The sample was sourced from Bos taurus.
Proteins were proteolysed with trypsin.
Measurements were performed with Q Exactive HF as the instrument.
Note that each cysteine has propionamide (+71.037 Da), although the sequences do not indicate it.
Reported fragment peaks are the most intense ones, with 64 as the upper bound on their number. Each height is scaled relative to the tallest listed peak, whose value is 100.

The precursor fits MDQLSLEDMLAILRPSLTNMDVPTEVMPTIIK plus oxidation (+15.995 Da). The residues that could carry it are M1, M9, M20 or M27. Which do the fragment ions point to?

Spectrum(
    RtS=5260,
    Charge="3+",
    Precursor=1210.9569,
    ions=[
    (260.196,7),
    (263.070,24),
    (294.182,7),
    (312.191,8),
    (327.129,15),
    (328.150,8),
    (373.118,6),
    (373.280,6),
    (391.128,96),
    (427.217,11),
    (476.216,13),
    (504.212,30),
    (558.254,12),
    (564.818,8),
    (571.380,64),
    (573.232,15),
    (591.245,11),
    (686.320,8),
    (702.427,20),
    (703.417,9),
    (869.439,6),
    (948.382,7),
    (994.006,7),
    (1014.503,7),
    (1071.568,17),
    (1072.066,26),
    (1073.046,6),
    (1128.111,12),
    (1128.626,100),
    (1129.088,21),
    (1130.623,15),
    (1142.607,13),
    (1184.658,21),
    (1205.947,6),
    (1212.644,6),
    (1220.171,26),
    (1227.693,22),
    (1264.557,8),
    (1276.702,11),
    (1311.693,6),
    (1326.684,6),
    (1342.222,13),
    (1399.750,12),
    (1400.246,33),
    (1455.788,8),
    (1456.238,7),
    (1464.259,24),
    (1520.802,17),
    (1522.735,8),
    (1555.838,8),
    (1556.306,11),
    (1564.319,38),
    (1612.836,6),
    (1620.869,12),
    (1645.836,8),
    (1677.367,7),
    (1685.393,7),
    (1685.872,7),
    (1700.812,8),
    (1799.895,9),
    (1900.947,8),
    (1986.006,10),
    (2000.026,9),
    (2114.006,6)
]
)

Take b(3) at 391.128, b(4) at 504.212 and y(28)^2 at 1564.319: this evidence fits M1 and not M9. Judged by b(3) at 391.128, b(4) at 504.212 and y(28)^2 at 1564.319, the fit is to M1 and not to M20. Ion(s) b(3) at 391.128, y(10) at 1128.626 and y(28)^2 at 1564.319: match for M1, no match for M27. The modification sits at M1, so the peptide is M[Oxidation]DQLSLEDMLAILRPSLTNMDVPTEVMPTIIK.

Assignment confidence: very high, 99%
Fragment assignments: 260.196 = y(2), 373.280 = y(3), 571.380 = y(5), 702.427 = y(6), 1128.626 = y(10), 564.818 = y(10)^2, 1227.693 = y(11), 1986.006 = y(18), 1071.568 = y(19)^2, 1128.111 = y(20)^2, 1184.658 = y(21)^2, 1220.171 = y(22)^2, 1276.702 = y(23)^2, 1342.222 = y(24)^2, 1399.750 = y(25)^2, 1464.259 = y(26)^2, 1520.802 = y(27)^2, 1564.319 = y(28)^2, 1620.869 = y(29)^2, 263.070 = b(2), 391.128 = b(3), 504.212 = b(4), 591.245 = b(5), 948.382 = b(8), 1645.836 = b(14), 1555.838 = y(28)-NH3^2, 327.129 = b(3)-CH4SO, 373.118 = b(3)-H2O, 573.232 = b(5)-H2O, 686.320 = b(6)-H2O, 1456.238 = b(26)-H2O^2, 476.216 = a(4), 294.182 = internal-PTI-H2O, 312.191 = internal-PTI, 328.150 = internal-PTE, 427.217 = internal-VPTE, 558.254 = internal-PTEVM, 1072.066 = y(19)^2+i, 1400.246 = y(25)^2+i